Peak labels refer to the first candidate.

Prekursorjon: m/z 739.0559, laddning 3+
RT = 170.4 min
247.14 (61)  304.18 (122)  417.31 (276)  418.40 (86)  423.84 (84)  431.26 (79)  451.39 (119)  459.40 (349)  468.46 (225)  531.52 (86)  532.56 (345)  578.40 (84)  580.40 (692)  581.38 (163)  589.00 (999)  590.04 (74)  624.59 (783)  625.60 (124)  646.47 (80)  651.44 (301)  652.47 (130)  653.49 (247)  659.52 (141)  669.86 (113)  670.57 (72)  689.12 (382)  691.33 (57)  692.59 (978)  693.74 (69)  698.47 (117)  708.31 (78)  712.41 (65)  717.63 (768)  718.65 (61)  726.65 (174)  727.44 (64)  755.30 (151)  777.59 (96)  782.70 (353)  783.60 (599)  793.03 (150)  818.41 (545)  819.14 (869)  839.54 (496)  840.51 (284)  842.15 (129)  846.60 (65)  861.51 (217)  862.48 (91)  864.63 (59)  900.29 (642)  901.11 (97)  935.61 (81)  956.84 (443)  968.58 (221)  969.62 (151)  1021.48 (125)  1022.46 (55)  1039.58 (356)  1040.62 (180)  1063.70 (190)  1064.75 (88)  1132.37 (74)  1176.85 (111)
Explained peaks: 304.18 is y2; 417.31 is y3; 468.46 is b6++; 531.52 is b2; 532.56 is b7++; 580.40 is y4; 581.38 is y4 isotope; 589.00 is b8++; 624.59 is b9++; 646.47 is b3; 651.44 is y5; 652.47 is y5 isotope; 689.12 is b10++; 717.63 is b11++; 777.59 is b4; 818.41 is b13++; 839.54 is y7; 840.51 is y7 isotope; 846.60 is b5-H2O; 864.63 is b5; 900.29 is b14++; 935.61 is b6; 956.84 is b15++; 968.58 is y8; 969.62 is y8 isotope; 1021.48 is b16++ or y9-H2O; 1039.58 is y9; 1040.62 is y9 isotope; 1063.70 is b7; 1064.75 is b7 isotope; 1176.85 is b8
Candidate: [TMTpro]-LIDMSAQIAEGMAYIER [99%]
Formula: C90[13C]7H160N22[15N]2O30S2
Explained intensity: 61%
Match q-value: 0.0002
Source protein: Tyrosine-protein kinase Blk (BLK, P51451)
Residues: 337-353

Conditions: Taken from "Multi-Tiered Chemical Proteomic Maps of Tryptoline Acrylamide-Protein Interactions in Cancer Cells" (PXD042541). Species sampled: Homo sapiens. The sample: strain: Ramos; material: cells. Digestion: trypsin. Fragmentation mode: CID. Low-resolution MS/MS; allow 0.5 m/z on fragment masses.